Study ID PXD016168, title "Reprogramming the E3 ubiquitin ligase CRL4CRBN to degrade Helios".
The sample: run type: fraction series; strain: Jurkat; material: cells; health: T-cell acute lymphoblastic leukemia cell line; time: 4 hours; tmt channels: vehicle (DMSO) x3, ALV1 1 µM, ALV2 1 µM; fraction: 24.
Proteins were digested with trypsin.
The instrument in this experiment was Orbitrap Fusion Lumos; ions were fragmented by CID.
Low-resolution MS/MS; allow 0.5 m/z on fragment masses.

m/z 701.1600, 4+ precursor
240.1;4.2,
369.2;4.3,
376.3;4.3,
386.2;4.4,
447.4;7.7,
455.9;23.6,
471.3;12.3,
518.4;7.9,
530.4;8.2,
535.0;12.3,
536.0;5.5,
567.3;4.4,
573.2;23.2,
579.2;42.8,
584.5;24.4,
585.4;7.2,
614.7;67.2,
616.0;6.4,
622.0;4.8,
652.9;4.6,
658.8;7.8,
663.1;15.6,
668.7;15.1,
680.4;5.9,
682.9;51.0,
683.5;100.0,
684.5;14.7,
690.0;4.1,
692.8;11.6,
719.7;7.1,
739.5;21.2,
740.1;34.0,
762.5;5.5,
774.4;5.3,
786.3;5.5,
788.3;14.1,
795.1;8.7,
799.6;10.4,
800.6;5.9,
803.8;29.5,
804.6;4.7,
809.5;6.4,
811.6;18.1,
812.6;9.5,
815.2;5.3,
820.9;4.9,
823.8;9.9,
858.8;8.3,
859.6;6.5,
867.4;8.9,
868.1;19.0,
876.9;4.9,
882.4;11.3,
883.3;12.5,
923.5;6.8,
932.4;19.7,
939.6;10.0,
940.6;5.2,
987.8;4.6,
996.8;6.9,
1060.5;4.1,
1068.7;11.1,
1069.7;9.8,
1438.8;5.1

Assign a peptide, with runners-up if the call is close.
[+229.1629]-LQIVQQEQQLHASNRPALAAK[+229.1629] - very high

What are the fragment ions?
[(376.3, "y1"), (447.4, "y2"), (518.4, "y3"), (799.6, "y6"), (1069.7, "y8"), (614.7, "y10^2"), (682.9, "y11^2"), (455.9, "y11^3"), (739.5, "y12^2"), (803.8, "y13^2"), (932.4, "y15^2"), (471.3, "b2"), (584.5, "b3"), (683.5, "b4"), (811.6, "b5"), (939.6, "b6"), (1068.7, "b7"), (535.0, "b7^2"), (788.3, "b11^2"), (823.8, "b12^2"), (668.7, "b15^3"), (867.4, "y14^2 or b13^2"), (585.4, "b3 M+1"), (800.6, "y6 M+1"), (812.6, "b5 M+1"), (940.6, "b6 M+1")]